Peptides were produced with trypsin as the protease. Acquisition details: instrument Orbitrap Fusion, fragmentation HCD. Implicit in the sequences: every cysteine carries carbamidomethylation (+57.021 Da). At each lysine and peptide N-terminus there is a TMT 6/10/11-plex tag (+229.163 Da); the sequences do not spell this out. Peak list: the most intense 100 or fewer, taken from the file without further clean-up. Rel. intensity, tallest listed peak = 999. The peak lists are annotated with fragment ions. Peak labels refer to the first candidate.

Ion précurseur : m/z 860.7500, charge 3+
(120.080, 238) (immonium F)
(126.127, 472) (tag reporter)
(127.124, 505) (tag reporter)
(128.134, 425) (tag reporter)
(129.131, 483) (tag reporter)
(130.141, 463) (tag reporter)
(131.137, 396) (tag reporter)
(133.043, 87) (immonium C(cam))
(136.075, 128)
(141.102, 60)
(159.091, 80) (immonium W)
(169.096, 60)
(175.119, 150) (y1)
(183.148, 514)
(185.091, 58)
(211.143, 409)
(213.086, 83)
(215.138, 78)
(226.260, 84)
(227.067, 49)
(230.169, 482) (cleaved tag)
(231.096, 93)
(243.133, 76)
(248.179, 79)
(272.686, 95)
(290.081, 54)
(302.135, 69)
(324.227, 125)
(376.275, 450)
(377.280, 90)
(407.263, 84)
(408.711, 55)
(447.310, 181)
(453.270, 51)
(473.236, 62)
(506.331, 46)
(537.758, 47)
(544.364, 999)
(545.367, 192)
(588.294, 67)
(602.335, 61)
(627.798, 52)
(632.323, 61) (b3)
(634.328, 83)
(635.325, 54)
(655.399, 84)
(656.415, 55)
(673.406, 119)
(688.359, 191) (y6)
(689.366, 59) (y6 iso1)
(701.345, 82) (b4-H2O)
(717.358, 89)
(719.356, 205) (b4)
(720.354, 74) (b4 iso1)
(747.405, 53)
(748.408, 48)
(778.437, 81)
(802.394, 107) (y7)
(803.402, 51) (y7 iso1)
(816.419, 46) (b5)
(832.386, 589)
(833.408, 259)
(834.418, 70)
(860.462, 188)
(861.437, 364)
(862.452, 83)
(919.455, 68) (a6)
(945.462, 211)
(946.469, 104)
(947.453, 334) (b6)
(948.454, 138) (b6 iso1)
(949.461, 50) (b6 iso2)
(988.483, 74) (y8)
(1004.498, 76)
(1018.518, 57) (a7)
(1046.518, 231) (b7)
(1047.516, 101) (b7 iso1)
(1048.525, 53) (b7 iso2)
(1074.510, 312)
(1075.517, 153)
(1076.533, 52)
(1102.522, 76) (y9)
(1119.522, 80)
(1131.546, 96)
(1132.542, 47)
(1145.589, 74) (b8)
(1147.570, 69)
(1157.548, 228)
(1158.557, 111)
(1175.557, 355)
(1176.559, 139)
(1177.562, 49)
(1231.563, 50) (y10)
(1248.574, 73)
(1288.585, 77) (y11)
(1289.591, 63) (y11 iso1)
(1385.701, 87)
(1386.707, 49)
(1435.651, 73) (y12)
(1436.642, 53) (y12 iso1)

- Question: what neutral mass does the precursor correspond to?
  Subtract 1.00728 from the m/z and multiply the result by 3: 2579.228 Da.

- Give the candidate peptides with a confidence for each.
  LECSPMVVFGENWNPSETVR
Estimated confidence: firm

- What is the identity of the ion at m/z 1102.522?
  m/z 1102.522 is labelled y9, which refers to the last 9 residues (NWNPSETVR), charge 1+.

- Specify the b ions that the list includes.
  b3, b4, b5, b6, b7 and b8.